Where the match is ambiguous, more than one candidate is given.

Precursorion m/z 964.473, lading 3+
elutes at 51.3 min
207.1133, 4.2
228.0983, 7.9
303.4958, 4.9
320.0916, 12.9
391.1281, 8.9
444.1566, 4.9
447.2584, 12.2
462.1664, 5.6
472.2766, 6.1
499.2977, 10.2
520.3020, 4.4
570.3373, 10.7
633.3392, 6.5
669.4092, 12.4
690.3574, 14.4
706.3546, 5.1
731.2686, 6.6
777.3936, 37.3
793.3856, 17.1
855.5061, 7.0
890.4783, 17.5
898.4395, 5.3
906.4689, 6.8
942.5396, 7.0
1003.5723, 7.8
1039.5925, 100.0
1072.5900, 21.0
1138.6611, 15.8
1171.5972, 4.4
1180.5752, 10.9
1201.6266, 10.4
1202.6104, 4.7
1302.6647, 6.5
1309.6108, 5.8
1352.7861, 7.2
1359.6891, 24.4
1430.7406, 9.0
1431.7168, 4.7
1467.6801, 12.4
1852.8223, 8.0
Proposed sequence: FSDNSSAM[Oxidation]VGFDHQTIVPSSVVAPGAVR
Assignment confidence: 0.90
PTMs: oxidation on M8; Bonds covered: 9 of 27; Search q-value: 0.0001; Source protein: Phosphoribosylformylglycinamidine synthase (Pfas, P35421); Taxon: Drosophila melanogaster; Residues whose order the peaks leave open: F1-Q14, T15-I16, S20-V21, P24-A26, V27-R28
Assignments:
mz,ion
1039.59,y11
1138.66,y12
669.41,y7
570.34,y6
499.30,y5
1852.82,b17
1352.79,y14
855.51,y9
942.54,y10
1309.61,b26 2+
520.30,y11 2+
207.11,a2

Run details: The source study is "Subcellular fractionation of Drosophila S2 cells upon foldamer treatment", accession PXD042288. Sample organism: Drosophila melanogaster. Experimental condition: material: cultured cells; medium: Schneider's Drosophila medium; time: 48 h. Enzyme used for proteolysis: trypsin. Instrument: Q Exactive HF (fragmentation by HCD).